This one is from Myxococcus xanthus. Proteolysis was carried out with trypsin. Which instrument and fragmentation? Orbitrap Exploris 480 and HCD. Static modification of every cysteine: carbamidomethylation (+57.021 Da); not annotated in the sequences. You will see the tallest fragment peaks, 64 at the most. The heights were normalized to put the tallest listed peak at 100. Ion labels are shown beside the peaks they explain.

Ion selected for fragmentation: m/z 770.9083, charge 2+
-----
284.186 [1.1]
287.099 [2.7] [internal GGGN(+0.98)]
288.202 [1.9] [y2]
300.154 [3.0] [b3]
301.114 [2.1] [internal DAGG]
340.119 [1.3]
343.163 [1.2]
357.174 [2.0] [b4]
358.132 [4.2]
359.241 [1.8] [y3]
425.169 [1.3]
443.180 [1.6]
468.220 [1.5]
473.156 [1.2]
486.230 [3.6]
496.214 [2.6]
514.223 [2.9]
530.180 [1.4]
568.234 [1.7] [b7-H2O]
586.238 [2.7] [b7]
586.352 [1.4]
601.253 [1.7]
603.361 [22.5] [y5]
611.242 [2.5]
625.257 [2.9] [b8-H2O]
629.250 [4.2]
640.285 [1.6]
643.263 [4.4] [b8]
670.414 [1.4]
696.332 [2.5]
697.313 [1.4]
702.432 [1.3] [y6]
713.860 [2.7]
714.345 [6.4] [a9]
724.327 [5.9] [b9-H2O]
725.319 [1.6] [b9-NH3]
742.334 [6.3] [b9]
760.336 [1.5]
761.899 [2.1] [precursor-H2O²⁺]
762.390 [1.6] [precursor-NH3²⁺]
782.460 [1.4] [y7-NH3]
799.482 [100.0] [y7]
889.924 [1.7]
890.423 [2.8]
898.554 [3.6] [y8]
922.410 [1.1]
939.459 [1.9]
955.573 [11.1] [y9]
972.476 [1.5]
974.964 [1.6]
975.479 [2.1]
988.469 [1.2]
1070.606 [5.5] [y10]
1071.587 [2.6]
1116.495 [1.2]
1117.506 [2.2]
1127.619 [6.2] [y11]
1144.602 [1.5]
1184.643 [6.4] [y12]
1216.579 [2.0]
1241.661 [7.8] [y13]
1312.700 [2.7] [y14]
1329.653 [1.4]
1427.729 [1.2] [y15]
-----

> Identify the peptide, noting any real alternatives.
LDAGGGN(+0.98)GVPVPFALR, high, 99%

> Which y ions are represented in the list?
y2, y3, y5, y6, y7, y8, y9, y10, y11, y12, y13, y14 and y15.

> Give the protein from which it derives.
Protein kinase (BHS09_05585, A0AAE6KQS2), residues 334 to 349 (not unique: other genes encoding it, 1).

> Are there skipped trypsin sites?
Missed cleavages: none.